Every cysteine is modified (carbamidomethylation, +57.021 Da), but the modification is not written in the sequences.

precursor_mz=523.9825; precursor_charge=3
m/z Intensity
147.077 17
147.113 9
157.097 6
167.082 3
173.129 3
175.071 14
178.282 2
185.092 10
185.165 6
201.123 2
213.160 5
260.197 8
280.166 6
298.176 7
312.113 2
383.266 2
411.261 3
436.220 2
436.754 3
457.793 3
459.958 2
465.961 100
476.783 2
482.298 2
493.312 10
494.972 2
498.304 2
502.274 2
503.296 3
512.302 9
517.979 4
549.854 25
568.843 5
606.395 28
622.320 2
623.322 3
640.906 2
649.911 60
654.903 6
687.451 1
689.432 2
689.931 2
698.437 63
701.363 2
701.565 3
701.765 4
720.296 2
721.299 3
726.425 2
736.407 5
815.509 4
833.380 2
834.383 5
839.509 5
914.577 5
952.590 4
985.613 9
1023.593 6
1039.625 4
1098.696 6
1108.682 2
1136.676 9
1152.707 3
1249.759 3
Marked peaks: y13+++ at 465.96, y13++ at 698.44, y12++ at 649.91, y11++ at 606.40, y10++ at 549.85, a2 at 147.08, b2 at 175.07, y9++ at 493.31, internal-SP at 185.09, y1 at 147.11, y9 at 985.61, y2 at 260.20, internal-PSI at 298.18, internal-SP-CO at 157.10, internal-PSI-H2O at 280.17, y10 at 1098.70, y8 at 914.58, prec-H2O+++ at 517.98, y7 at 815.51, y8++ at 457.79, internal-SP-H2O at 167.08, internal-PSIL at 411.26, internal-SI-CO at 173.13, y12-H2O++ at 640.91, internal-SI at 201.12, internal-PSILA at 482.30, y13-NH3++ at 689.93, y13-H2O++ at 689.43, y14+++ at 494.97, y6 at 687.45
Best candidate: SSPSILAVQRSAILK [99%]
Mods: none
Theoretical neutral mass: 1568.9250 Da
Error: +0.4 ppm
Bonds covered: 11 of 14
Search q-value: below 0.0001
Protein match: Chromodomain-helicase-DNA-binding protein 1 (CHD1, O14646)
Location: 89-103
Taxon: Homo sapiens
Observed mass: 1568.926 Da
Order not fixed by the main ion series: R10-I13

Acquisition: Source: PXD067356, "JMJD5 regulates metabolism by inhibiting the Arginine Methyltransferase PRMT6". Organisms in this study: Homo sapiens and Mus musculus. Experimental condition: genotype: JMJD5 wild type. The digest was prepared with trypsin. Setup: Orbitrap Fusion Lumos, HCD.